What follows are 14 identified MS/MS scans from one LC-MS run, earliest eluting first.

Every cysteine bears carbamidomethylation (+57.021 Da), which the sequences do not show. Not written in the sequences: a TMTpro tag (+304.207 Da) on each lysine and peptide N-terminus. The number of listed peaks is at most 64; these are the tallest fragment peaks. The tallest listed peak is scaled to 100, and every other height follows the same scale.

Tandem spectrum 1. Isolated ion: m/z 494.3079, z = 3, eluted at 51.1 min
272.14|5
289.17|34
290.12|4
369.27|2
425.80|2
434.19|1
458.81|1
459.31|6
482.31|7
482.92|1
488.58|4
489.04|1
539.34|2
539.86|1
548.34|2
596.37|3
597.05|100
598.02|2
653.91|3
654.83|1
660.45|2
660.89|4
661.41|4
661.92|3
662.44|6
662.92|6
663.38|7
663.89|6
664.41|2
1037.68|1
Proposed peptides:
* KLGGIDNR, probability 0.99
Chemical formula: C52[13C]14H115N15[15N]4O18 | Mass error: +0.0 ppm | Protein: Isocitrate dehydrogenase [NADP] (KY5_1371c, A0A291Q3V9) | Residues: 648-655 | Residues the ladder does not order: L2-I5
Identified fragments: [(289.17, "y2"), (369.27, "b1(2+)"), (539.34, "b5(2+)"), (597.05, "b6(2+)"), (653.91, "b7(2+)"), (272.14, "y2-NH3"), (488.58, "parent-H2O(3+)")]

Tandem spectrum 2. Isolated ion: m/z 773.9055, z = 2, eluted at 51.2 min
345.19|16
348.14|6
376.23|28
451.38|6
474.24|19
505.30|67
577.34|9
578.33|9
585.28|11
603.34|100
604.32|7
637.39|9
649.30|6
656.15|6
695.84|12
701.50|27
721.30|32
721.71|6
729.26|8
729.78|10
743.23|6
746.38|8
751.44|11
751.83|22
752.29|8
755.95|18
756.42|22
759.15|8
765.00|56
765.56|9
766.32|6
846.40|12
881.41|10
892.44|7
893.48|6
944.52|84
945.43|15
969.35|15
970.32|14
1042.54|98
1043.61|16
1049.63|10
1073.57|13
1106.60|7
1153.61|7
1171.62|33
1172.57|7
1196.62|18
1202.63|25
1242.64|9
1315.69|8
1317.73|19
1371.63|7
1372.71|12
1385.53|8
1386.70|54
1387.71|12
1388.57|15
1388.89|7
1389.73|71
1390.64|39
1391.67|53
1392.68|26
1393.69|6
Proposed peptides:
* AEPVAGDEELGR, probability 0.99
Chemical formula: C59[13C]7H108N16[15N]2O24 | Mass error: +0.3 ppm | Protein: Bifunctional glutamine synthetase adenylyltransferase/adenylyl-removing enzyme (glnE, A0A291Q631) | Residues: 832-843 | Residues the ladder does not order: P3-V4, A5-D7
Identified fragments: [(345.19, "y3"), (474.24, "y4"), (603.34, "y5"), (846.40, "y8"), (1042.54, "y10"), (1171.62, "y11"), (376.23, "b1"), (505.30, "b2"), (701.50, "b4"), (944.52, "b7"), (1073.57, "b8"), (1202.63, "b9"), (1315.69, "b10"), (1372.71, "b11"), (585.28, "y5-H2O"), (1153.61, "y11-H2O"), (577.34, "y11-H2O(2+)"), (348.14, "a1"), (765.00, "parent-H2O(2+)"), (604.32, "y5 M+1"), (1043.61, "y10 M+1"), (1172.57, "y11 M+1")]

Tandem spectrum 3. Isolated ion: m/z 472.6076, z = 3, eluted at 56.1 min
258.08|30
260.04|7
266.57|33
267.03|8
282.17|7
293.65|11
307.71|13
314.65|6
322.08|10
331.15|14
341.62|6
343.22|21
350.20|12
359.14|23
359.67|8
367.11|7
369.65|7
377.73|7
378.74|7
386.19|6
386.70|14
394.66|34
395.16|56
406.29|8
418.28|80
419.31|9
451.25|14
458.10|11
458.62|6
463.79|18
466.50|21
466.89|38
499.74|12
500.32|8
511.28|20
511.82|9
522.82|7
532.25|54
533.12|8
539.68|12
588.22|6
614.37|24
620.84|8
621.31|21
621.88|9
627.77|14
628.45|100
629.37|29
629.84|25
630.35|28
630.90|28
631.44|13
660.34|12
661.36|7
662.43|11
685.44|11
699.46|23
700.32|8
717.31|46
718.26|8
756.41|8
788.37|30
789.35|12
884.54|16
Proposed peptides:
* LPLAGQHGYR, probability 0.99
Chemical formula: C58[13C]7H103N17[15N]2O16 | Mass error: +0.3 ppm | Protein: Type I restriction-modification system, DNA-methyltransferase subunit M (KY5_3302c, A0A291Q946) | Residues: 649-658 | Residues the ladder does not order: G8-Y9
Identified fragments: [(395.16, "y3"), (532.25, "y4"), (266.57, "y4(2+)"), (660.34, "y5"), (331.15, "y5(2+)"), (717.31, "y6"), (359.14, "y6(2+)"), (788.37, "y7"), (394.66, "y7(2+)"), (451.25, "y8(2+)"), (499.74, "y9(2+)"), (418.28, "b1"), (628.45, "b3"), (699.46, "b4"), (756.41, "b5"), (884.54, "b6"), (511.28, "b7(2+)"), (621.31, "b9(2+)"), (466.89, "parent-H2O(3+)"), (419.31, "b1 M+1"), (533.12, "y4 M+1"), (629.37, "b3 M+1"), (661.36, "y5 M+1"), (718.26, "y6 M+1"), (789.35, "y7 M+1")]

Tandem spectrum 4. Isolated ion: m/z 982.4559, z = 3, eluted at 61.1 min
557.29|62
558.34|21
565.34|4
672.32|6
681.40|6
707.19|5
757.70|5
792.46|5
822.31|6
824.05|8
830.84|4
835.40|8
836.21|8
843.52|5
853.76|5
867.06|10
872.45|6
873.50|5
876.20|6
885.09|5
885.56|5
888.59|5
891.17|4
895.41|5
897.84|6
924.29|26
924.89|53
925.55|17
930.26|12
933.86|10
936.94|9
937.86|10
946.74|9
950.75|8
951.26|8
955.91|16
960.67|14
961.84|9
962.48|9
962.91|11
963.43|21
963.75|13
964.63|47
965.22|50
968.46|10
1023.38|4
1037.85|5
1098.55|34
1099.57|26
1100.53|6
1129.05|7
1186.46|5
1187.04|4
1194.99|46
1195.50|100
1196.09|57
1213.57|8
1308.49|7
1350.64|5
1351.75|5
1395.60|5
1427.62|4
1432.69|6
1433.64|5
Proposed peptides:
* GSEEQQPGWEYHDPETVDPEVGR, probability 0.99
Chemical formula: C121[13C]7H186N32[15N]2O46 | Mass error: +0.8 ppm | Protein: Putative secreted protein (KY5_2375, A0A291Q7C2) | Residues: 75-97 | Residues the ladder does not order: G1-Q5, P7-E10, P14-E15, T16-V17, P19-R23
Identified fragments: [(557.29, "y5"), (672.32, "y6"), (872.45, "y8"), (1098.55, "y10"), (1213.57, "y11"), (1350.64, "y12"), (835.40, "b5"), (963.43, "b6"), (1432.69, "b10"), (867.06, "b12(2+)"), (924.89, "b13(2+)"), (1195.50, "b18(2+)"), (558.34, "y5 M+1"), (1351.75, "y12 M+1"), (1433.64, "b10 M+1")]

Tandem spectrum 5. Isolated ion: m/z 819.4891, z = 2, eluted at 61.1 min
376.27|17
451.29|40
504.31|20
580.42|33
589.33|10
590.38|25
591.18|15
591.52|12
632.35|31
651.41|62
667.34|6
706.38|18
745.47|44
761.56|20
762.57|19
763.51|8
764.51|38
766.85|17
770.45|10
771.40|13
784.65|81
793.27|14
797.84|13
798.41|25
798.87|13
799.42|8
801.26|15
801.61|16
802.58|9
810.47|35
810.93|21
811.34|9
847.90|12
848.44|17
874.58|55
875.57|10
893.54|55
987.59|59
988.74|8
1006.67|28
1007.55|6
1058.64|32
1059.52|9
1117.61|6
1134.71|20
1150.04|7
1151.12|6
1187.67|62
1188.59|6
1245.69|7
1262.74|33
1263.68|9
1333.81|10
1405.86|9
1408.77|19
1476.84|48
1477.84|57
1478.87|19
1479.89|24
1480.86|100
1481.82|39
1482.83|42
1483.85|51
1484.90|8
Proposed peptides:
* AQQIEIAEK, probability 0.99
Chemical formula: C60[13C]14H126N14[15N]4O22 | Mass error: -0.5 ppm | Residues the ladder does not order: none
Identified fragments: [(451.29, "y1"), (580.42, "y2"), (651.41, "y3"), (764.51, "y4"), (893.54, "y5"), (1006.67, "y6"), (1134.71, "y7"), (1262.74, "y8"), (376.27, "b1"), (504.31, "b2"), (632.35, "b3"), (745.47, "b4"), (874.58, "b5"), (987.59, "b6"), (1058.64, "b7"), (1187.67, "b8"), (1117.61, "y7-NH3"), (1245.69, "y8-NH3"), (810.47, "parent-H2O(2+)"), (988.74, "b6 M+1"), (1007.55, "y6 M+1"), (1059.52, "b7 M+1"), (1188.59, "b8 M+1"), (1263.68, "y8 M+1")]

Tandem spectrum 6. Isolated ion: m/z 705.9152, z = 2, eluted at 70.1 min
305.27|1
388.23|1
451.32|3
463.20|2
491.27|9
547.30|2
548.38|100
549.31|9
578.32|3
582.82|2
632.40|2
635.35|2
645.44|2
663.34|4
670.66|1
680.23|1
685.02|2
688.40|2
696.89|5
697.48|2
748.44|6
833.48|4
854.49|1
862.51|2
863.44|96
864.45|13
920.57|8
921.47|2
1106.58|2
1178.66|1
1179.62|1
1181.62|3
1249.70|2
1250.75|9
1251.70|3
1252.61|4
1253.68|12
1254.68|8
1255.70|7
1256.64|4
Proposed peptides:
* WSGLDPK, probability 0.99
Chemical formula: C53[13C]14H105N11[15N]4O17 | Mass error: -0.4 ppm | Protein: Protein translocase subunit SecD (secD, A0A291Q484) | Residues: 557-563 | Residues the ladder does not order: none
Identified fragments: [(451.32, "y1"), (548.38, "y2"), (663.34, "y3"), (833.48, "y5"), (920.57, "y6"), (491.27, "b1"), (578.32, "b2"), (635.35, "b3"), (748.44, "b4"), (863.44, "b5"), (645.44, "y3-H2O"), (463.20, "a1"), (696.89, "parent-H2O(2+)"), (549.31, "y2 M+1"), (864.45, "b5 M+1"), (921.47, "y6 M+1")]

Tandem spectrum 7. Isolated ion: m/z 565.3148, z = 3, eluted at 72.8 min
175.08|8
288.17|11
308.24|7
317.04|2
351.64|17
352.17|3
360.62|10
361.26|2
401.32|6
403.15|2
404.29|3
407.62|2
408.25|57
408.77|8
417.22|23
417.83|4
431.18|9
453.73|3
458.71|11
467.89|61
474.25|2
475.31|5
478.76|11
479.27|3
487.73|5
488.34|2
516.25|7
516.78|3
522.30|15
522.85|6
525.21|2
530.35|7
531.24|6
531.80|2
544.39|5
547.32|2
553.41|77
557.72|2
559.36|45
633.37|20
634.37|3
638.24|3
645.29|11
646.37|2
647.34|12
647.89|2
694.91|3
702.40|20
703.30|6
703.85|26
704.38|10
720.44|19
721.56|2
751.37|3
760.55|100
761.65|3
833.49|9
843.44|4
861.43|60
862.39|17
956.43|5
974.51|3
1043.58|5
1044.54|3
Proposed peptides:
* VASASLTDDELLR, probability 0.99
Chemical formula: C66[13C]7H125N17[15N]2O26 | Mass error: +0.4 ppm | Residues the ladder does not order: S3-A4
Identified fragments: [(175.08, "y1"), (288.17, "y2"), (401.32, "y3"), (530.35, "y4"), (645.29, "y5"), (861.43, "y7"), (431.18, "y7(2+)"), (974.51, "y8"), (487.73, "y8(2+)"), (404.29, "b1"), (475.31, "b2"), (633.37, "b4"), (720.44, "b5"), (833.49, "b6"), (417.22, "b6(2+)"), (467.89, "b7(2+)"), (647.34, "b10(2+)"), (703.85, "b11(2+)"), (760.55, "b12(2+)"), (843.44, "y7-H2O"), (478.76, "y8-H2O(2+)"), (522.30, "y9-H2O(2+)"), (544.39, "b3-H2O"), (702.40, "b5-H2O"), (408.25, "b6-H2O(2+)"), (458.71, "b7-H2O(2+)"), (516.25, "b8-H2O(2+)"), (751.37, "b12-H2O(2+)"), (559.36, "parent-H2O(3+)"), (634.37, "b4 M+1"), (646.37, "y5 M+1"), (703.30, "b5-H2O M+1"), (721.56, "b5 M+1"), (862.39, "y7 M+1")]

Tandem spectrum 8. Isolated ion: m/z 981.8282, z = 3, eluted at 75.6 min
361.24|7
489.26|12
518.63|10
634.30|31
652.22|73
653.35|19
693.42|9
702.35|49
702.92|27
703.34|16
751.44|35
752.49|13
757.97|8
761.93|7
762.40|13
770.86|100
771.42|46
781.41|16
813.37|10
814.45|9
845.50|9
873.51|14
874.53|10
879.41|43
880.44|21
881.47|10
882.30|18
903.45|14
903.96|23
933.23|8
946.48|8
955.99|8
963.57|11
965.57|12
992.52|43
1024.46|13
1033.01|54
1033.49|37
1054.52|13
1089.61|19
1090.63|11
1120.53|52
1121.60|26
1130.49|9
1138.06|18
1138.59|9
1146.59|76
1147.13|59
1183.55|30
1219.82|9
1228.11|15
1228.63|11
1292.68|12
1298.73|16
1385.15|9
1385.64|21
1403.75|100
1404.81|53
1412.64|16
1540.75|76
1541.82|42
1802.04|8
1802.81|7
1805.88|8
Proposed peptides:
* SEIFTTAEDNQPSVQIQVYQGER, probability 0.99
Chemical formula: C121[13C]7H200N32[15N]2O45 | Mass error: +1.5 ppm | Protein: Chaperone protein DnaK (dnaK, A0ABY3WRG9) | Residues: 399-421 | Residues the ladder does not order: S1-I3, T5-A7, P12-V14, G21-E22
Identified fragments: [(361.24, "y3"), (489.26, "y4"), (652.22, "y5"), (751.44, "y6"), (879.41, "y7"), (992.52, "y8"), (1120.53, "y9"), (1403.75, "y12"), (702.35, "y12(2+)"), (634.30, "b3"), (781.41, "b4"), (1054.52, "b7"), (1183.55, "b8"), (1298.73, "b9"), (1412.64, "b10"), (1540.75, "b11"), (770.86, "b11(2+)"), (1033.01, "b16(2+)"), (1146.59, "b18(2+)"), (1228.11, "b19(2+)"), (1385.15, "b22(2+)"), (693.42, "y12-H2O(2+)"), (965.57, "b6-H2O"), (761.93, "b11-H2O(2+)"), (1805.88, "b14-H2O"), (903.45, "b14-H2O(2+)"), (1024.46, "b16-H2O(2+) or b16-NH3(2+)"), (1138.06, "b18-H2O(2+) or b18-NH3(2+)"), (653.35, "y5 M+1"), (752.49, "y6 M+1"), (880.44, "y7 M+1"), (1121.60, "y9 M+1"), (1404.81, "y12 M+1"), (1541.82, "b11 M+1")]

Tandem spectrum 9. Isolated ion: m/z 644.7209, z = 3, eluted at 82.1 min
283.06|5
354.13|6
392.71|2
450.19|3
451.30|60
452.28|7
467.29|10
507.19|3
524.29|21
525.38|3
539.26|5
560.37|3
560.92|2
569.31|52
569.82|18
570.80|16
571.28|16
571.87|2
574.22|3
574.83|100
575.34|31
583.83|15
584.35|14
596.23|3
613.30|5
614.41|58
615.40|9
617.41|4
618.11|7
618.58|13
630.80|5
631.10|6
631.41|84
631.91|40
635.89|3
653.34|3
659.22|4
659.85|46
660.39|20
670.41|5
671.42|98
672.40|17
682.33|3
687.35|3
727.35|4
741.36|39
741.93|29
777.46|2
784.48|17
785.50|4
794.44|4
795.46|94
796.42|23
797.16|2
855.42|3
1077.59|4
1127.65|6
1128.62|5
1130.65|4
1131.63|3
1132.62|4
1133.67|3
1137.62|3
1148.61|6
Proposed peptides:
* YLTIPGQAIGYK, probability 0.99
Chemical formula: C79[13C]14H148N16[15N]4O23 | Mass error: +1.6 ppm | Protein: Uncharacterized protein (KY5_0425, A0A291Q1P0) | Residues: 511-522 | Residues the ladder does not order: Y1-T3, P5-Q7
Identified fragments: [(451.30, "y1"), (614.41, "y2"), (671.42, "y3"), (784.48, "y4"), (392.71, "y4(2+)"), (855.42, "y5"), (1137.62, "y8"), (569.31, "y8(2+)"), (682.33, "b3"), (795.46, "b4"), (1077.59, "b7"), (539.26, "b7(2+)"), (1148.61, "b8"), (574.83, "b8(2+)"), (631.41, "b9(2+)"), (659.85, "b10(2+)"), (741.36, "b11(2+)"), (653.34, "y3-H2O"), (777.46, "b4-H2O"), (1130.65, "b8-H2O"), (452.28, "y1 M+1"), (615.40, "y2 M+1"), (672.40, "y3 M+1"), (785.50, "y4 M+1"), (796.42, "b4 M+1")]

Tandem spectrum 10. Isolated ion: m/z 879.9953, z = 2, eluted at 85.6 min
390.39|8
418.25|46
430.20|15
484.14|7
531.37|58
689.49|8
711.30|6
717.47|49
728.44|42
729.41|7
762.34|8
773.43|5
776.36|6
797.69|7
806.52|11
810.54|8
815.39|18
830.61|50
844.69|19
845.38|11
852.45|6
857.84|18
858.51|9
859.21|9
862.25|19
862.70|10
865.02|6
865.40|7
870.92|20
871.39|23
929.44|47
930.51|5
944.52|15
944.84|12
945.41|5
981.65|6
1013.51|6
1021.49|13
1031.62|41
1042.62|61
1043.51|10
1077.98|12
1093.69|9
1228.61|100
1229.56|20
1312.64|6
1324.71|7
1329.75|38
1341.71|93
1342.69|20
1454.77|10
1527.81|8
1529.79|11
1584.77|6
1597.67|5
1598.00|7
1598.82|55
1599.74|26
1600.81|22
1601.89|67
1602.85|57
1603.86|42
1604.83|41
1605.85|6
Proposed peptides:
* LLWLNSPSNPTGR, probability 0.99
Chemical formula: C73[13C]7H128N20[15N]2O22 | Mass error: +0.6 ppm | Residues the ladder does not order: P7-N9, P10-T11
Identified fragments: [(430.20, "y4"), (728.44, "y7"), (815.39, "y8"), (929.44, "y9"), (1042.62, "y10"), (1228.61, "y11"), (1341.71, "y12"), (418.25, "b1"), (531.37, "b2"), (717.47, "b3"), (830.61, "b4"), (944.52, "b5"), (1031.62, "b6"), (1329.75, "b9"), (1527.81, "b11"), (1584.77, "b12"), (711.30, "y7-NH3"), (1324.71, "y12-NH3"), (1013.51, "b6-H2O"), (1312.64, "b9-NH3"), (390.39, "a1"), (689.49, "a3"), (870.92, "parent-H2O(2+)"), (729.41, "y7 M+1"), (930.51, "y9 M+1"), (1043.51, "y10 M+1"), (1229.56, "y11 M+1"), (1342.69, "y12 M+1")]

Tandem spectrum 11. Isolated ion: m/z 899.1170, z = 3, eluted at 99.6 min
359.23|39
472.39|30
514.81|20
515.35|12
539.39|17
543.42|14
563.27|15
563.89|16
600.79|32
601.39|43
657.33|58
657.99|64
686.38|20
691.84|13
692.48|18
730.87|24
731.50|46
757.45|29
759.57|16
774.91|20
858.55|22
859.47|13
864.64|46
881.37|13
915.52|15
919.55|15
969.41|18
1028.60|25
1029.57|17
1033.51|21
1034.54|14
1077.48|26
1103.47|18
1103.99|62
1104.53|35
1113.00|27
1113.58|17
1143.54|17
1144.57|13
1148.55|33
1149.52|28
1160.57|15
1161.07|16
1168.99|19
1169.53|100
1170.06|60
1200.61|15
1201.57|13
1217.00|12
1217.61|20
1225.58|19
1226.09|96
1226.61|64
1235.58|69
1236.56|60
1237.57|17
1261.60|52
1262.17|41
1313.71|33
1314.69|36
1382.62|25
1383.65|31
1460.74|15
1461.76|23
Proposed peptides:
* AYFATGIDGLFSDNCDTALLAR, probability 0.99
Chemical formula: C113[13C]7H184N28[15N]2O38S | Mass error: +0.3 ppm | Protein: glycerophosphodiester phosphodiesterase (KY5_1352c, A0A291Q3N0) | Residues: 366-387 | Residues the ladder does not order: A1-Y2, N14-C15, D16-T17
Identified fragments: [(359.23, "y3"), (472.39, "y4"), (543.42, "y5"), (759.57, "y7"), (1033.51, "y9"), (1148.55, "y10"), (1235.58, "y11"), (1382.62, "y12"), (691.84, "y12(2+)"), (539.39, "b2"), (686.38, "b3"), (757.45, "b4"), (858.55, "b5"), (915.52, "b6"), (1028.60, "b7"), (514.81, "b7(2+)"), (1143.54, "b8"), (1200.61, "b9"), (1313.71, "b10"), (1460.74, "b11"), (730.87, "b11(2+)"), (774.91, "b12(2+)"), (1077.48, "b17(2+)"), (1113.00, "b18(2+)"), (1169.53, "b19(2+)"), (1226.09, "b20(2+)"), (1261.60, "b21(2+)"), (919.55, "y8 or y17(2+)"), (859.47, "b5 M+1"), (1029.57, "b7 M+1"), (1034.54, "y9 M+1"), (1144.57, "b8 M+1"), (1149.52, "y10 M+1"), (1201.57, "b9 M+1"), (1236.56, "y11 M+1")]

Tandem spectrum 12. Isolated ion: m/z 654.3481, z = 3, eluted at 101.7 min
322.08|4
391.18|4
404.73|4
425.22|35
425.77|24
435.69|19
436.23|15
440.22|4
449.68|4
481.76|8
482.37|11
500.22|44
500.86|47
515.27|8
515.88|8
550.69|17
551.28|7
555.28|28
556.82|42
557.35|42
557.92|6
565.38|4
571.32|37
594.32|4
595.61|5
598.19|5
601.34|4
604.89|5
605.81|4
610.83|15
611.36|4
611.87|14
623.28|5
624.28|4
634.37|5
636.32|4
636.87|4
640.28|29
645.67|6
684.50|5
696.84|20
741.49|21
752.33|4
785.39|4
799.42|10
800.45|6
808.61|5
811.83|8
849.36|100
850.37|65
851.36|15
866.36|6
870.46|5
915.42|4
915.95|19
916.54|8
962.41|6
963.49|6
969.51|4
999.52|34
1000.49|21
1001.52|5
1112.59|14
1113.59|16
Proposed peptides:
* FLSFAELPEETAFR, probability 0.99
Chemical formula: C86[13C]7H138N18[15N]2O26 | Mass error: -2.1 ppm | Protein: asparagine synthase (glutamine-hydrolyzing) (KY5_0162c, A0A291Q0G2) | Residues: 427-440 | Residues the ladder does not order: F1-L2, S3-F4, E10-A12, F13-R14
Identified fragments: [(322.08, "y2"), (623.28, "y5"), (752.33, "y6"), (849.36, "y7"), (425.22, "y7(2+)"), (962.41, "y8"), (481.76, "y8(2+)"), (565.38, "b2"), (799.42, "b4"), (870.46, "b5"), (435.69, "b5(2+)"), (999.52, "b6"), (500.22, "b6(2+)"), (1112.59, "b7"), (556.82, "b7(2+)"), (634.37, "b3-H2O"), (800.45, "b4 M+1"), (850.37, "y7 M+1"), (1000.49, "b6 M+1")]

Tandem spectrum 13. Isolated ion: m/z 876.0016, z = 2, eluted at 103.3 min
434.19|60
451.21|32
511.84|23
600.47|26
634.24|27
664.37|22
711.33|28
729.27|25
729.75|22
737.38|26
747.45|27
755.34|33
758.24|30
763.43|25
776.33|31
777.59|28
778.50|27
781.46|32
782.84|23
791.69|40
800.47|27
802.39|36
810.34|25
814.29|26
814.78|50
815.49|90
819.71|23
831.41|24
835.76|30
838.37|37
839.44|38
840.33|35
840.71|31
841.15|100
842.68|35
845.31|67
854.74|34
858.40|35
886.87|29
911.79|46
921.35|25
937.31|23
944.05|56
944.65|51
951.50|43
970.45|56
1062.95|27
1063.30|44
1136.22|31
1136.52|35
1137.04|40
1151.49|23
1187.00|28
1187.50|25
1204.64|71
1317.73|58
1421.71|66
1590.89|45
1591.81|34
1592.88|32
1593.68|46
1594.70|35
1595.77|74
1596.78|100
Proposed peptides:
* ELSFGLAELVAAAR, probability 0.99
Chemical formula: C73[13C]7H132N18[15N]2O23 | Mass error: -3.6 ppm | Protein: GTPase Obg (obg, A0A291Q7Q6) | Residues: 321-334 | Residues the ladder does not order: L9-R14
Identified fragments: [(600.47, "y6"), (729.27, "y7"), (800.47, "y8"), (970.45, "y10"), (1204.64, "y12"), (1317.73, "y13"), (434.19, "b1"), (634.24, "b3"), (781.46, "b4"), (838.37, "b5"), (951.50, "b6"), (1151.49, "b8"), (711.33, "y7-H2O"), (1187.50, "y12-NH3"), (763.43, "b4-H2O"), (810.34, "a5")]

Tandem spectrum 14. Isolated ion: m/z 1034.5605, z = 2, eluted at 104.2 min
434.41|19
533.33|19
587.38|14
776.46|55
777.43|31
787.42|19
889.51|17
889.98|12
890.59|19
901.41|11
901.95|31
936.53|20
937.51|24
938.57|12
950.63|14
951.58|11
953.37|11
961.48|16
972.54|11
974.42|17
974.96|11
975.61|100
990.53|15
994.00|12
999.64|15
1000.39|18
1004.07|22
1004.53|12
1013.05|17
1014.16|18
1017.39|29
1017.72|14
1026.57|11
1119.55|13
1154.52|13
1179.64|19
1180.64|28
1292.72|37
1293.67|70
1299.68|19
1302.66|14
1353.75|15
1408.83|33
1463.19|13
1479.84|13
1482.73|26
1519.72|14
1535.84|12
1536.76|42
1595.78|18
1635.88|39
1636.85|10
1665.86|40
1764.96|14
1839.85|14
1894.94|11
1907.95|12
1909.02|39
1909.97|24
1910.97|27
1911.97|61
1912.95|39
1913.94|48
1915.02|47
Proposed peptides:
* EVQDITQYAELWLR, probability 0.90
Chemical formula: C88[13C]7H147N21[15N]2O28 | Mass error: +5.0 ppm | Protein: Uncharacterized protein (KY5_4364, A0A291QCN0) | Residues: 313-326 | Residues the ladder does not order: Q3-D4, A9-E10, L11-R14
Identified fragments: [(587.38, "y4"), (787.42, "y6"), (950.63, "y7"), (1179.64, "y9"), (1292.72, "y10"), (1535.84, "y12"), (434.41, "b1"), (533.33, "b2"), (776.46, "b4"), (889.51, "b5"), (990.53, "b6"), (972.54, "b6-H2O"), (777.43, "b4 M+1"), (951.58, "y7 M+1")]

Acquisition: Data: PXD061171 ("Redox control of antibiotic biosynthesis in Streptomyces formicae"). The material is from Streptomyces formicae. The sample: material: whole-cell biomass; medium: SFM agar; time: 5 days growth. The digest was prepared with trypsin. Spectra were acquired by CID fragmentation; the instrument was Orbitrap Eclipse. Expect fragment mass errors of up to 0.5 m/z.